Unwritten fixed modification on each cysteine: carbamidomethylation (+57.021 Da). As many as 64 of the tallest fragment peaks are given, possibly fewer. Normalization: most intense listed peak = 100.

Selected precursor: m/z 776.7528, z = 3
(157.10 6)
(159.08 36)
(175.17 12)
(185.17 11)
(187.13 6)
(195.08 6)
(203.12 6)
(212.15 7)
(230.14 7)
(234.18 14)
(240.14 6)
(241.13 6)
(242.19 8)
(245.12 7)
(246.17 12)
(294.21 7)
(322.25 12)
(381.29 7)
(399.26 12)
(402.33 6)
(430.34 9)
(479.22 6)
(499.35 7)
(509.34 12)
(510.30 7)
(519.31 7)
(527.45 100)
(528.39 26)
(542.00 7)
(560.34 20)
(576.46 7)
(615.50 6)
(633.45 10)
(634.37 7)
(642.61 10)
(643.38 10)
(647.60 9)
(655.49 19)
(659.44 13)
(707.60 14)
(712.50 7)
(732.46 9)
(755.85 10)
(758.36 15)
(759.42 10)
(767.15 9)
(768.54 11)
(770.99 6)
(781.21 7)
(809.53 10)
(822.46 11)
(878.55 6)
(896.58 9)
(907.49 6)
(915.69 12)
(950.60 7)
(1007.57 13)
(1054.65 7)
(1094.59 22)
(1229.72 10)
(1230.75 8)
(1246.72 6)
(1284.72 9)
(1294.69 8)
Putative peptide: VKDRPVNSWSDEFLKPPVSK 99%
Mods: none
Elemental formula: C106H166N28O31
Calculated mass: 2327.2274 Da
Error: +3.9 ppm
Explained intensity: 48%
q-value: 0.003
Organism: Trypanosoma brucei
Measured neutral mass: 2327.237 Da
Peptide ends: one end was not made by the enzyme
Assignments:
mz,ion
159.08,W immonium
234.18,y2
430.34,y4
499.35,b4
509.34,y5-H2O
527.45,y5
528.39,y5 13C
542.00,b9^2
576.46,b10-H2O^2
655.49,y6
707.60,b12^2
768.54,y7
770.99,precursor-H2O^3
781.21,b13^2
809.53,b7
878.55,b8-H2O
896.58,b8
915.69,y8 or y16^2
1054.65,a9
1229.72,y11-NH3
1230.75,y11-NH3 13C
1246.72,y11
1284.72,b11

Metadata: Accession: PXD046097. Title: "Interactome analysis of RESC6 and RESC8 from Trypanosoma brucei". The specimen is from Trypanosoma brucei. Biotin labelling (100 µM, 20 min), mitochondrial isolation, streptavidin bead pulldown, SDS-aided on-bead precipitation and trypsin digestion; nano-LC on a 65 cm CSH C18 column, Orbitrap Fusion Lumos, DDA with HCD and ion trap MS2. Sample details: strain: procyclic form 29-13; material: mitochondrial extract; extract: streptavidin pulldown of biotinylated proteins; genotype: RESC8-TurboID, RESC14 RNAi. The protein sample was treated with trypsin for digestion. The fragmentation method was HCD, and the measurements were made on Orbitrap Fusion Lumos. Fragment masses are of low resolution, good to about 0.5 m/z.